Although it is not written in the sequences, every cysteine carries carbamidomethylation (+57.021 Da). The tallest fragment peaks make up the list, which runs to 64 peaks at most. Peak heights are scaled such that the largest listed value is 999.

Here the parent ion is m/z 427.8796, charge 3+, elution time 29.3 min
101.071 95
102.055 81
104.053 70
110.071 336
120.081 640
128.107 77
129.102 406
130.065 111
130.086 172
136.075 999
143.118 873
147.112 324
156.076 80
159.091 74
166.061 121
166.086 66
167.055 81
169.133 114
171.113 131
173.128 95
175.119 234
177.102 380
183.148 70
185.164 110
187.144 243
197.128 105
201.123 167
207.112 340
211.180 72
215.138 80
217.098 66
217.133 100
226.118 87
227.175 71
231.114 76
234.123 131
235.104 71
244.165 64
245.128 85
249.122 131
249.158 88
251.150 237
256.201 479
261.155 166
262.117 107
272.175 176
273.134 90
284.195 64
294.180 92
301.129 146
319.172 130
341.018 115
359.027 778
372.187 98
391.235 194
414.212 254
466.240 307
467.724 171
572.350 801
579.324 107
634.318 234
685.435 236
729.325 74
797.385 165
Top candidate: AYIHYPFENK
Estimated confidence: secure, 99%
Modified residues: none; Chemical formula: C62H84N14O16; Matched intensity: 36%; Bond coverage: 6 of 9; Peptide ends: one end was not made by the enzyme; Order not shown by the fragments: A1-Y2, P6-E8
Annotated peaks: imm(E) (102.06); imm(H) (110.07); imm(F) (120.08); y1-H2O (129.10); y1-NH3 (130.09); imm(Y) (136.08); y1 (147.11); a2 (207.11); b2-H2O (217.10); b4-H2O++ (234.12); b2 (235.10); y2 (261.16); y3-H2O (372.19); int(YIH) (414.21); y7++ (467.72); y5 (634.32); y6 (797.39)

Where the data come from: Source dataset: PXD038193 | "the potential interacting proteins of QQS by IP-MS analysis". Biological source: Arabidopsis thaliana. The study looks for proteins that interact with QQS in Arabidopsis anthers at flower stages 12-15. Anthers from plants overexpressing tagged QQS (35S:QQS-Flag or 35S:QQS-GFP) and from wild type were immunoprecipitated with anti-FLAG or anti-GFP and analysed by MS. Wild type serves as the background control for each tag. Conditions of this sample: material: anthers; time: flower stage 12-15; genotype: QQS overexpression (35S:QQS-GFP); extract: anti-GFP immunoprecipitation. Protease used: trypsin. Acquisition: HCD on LTQ.